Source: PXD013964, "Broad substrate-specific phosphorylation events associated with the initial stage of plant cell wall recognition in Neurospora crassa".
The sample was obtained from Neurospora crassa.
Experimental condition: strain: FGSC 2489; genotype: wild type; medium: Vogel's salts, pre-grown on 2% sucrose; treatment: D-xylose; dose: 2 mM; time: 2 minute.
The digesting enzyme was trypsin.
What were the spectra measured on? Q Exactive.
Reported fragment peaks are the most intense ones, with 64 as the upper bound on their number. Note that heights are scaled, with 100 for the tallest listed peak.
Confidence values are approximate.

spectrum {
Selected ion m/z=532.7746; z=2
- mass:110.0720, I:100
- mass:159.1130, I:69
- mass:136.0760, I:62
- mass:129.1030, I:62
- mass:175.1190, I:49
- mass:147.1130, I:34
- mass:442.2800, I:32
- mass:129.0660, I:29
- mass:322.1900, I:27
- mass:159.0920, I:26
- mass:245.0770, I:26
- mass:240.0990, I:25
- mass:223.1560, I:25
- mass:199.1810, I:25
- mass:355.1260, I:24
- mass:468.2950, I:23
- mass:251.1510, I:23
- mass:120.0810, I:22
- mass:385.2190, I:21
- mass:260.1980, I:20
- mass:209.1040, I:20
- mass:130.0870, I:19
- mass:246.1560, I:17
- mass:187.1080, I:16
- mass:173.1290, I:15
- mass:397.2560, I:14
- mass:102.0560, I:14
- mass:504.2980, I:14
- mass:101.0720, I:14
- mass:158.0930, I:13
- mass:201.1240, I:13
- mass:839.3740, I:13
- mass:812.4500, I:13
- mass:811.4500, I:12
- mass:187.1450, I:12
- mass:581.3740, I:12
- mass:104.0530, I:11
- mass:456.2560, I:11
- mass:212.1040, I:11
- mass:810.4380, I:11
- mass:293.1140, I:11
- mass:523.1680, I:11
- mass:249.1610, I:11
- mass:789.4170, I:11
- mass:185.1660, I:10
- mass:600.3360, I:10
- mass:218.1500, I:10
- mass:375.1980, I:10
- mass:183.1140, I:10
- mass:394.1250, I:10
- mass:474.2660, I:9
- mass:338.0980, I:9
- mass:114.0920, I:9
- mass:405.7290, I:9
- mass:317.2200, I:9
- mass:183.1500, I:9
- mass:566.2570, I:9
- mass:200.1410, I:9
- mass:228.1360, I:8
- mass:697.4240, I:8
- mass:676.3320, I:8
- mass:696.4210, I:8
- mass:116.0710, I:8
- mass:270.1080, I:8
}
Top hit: (-17.03)-QQDEIAHIK
Conf.: 99%
PTMs: cyclisation to pyroglutamate on the N-terminus
Chemical formula: C46H73N13O16
Calculated mass: 1063.5298 Da
Error: +4.5 ppm
Matched intensity: 33%
Bond coverage: 7 of 8
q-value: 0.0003
Observed mass: 1063.535 Da
Order taken from the database: Q1-Q2
Fragment annotation:
immonium Q: 101.07
immonium E: 102.06
immonium H: 110.07
y1-H2O: 129.10
y1-NH3: 130.09
y1: 147.11
a2: 212.10
b2: 240.10
y2: 260.20
int(IAH): 322.19
b3-NH3: 338.10
b3: 355.13
y3: 397.26
y4: 468.30
y5: 581.37